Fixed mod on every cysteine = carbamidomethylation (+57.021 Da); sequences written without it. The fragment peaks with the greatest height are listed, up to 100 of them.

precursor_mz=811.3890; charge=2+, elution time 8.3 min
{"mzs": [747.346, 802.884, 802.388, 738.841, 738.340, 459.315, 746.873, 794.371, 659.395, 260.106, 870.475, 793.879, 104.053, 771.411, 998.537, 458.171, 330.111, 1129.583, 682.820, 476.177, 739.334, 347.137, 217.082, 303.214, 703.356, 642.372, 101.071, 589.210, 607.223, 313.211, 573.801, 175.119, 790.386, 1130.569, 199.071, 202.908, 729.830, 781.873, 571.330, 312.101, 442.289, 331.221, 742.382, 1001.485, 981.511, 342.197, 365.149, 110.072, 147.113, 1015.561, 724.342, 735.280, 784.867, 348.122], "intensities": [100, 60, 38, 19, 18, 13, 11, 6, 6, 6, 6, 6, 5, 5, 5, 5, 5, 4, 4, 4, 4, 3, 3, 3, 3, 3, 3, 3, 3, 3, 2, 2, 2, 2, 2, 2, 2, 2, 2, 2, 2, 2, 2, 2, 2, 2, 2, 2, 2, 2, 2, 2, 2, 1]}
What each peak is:
y(1) +K	147.113
y(2) +R	303.214
y(3) +R	459.315
y(5) +AE	659.395
y(8) +QVE	1015.561
y(9)^2 +M	573.801
y(11)^2 +MQ	703.356
y(12)^2 +S	746.873
b(2) +ES	217.082
b(3) +M	348.122
b(4) +Q	476.177
b(5) +M	607.223
b(6) +Q	735.280
b(12)^2	738.340
y(3)-17	442.289
y(4)-17	571.330
y(5)-17	642.372
y(6)-17	771.411
y(7)-17	870.475
y(8)-17	998.537
y(9)-17	1129.583
b(2)-18	199.071
b(3)-18	330.111
b(4)-18	458.171
b(5)-18	589.210
b(12)-17^2	729.830
precursor-18^2	802.388
precursor-17^2	802.884
internal MQ	260.106
internal RR	313.211
internal SMQ	347.137
imm Q	101.071
imm M	104.053
b(12)^2 13C	738.841
Best match: ESMQMQVEAERRK
Confidence: firm
Mods: none; Molecular formula: C64H112N22O23S2; Calculated monoisotopic mass: 1620.7712 Da; Precursor mass error: -4.8 ppm; Source protein: Stomatin-like protein 2, mitochondrial (STOML2, Q9UJZ1); Neutral mass: 1620.763 Da; Order taken from the database: V7-E8, A9-E10

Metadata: Origin (species): Homo sapiens. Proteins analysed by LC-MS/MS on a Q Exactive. Experimental condition: method: Q Exactive, LC-MS/MS. Peptides were produced with trypsin as the protease. Fragmentation type: HCD.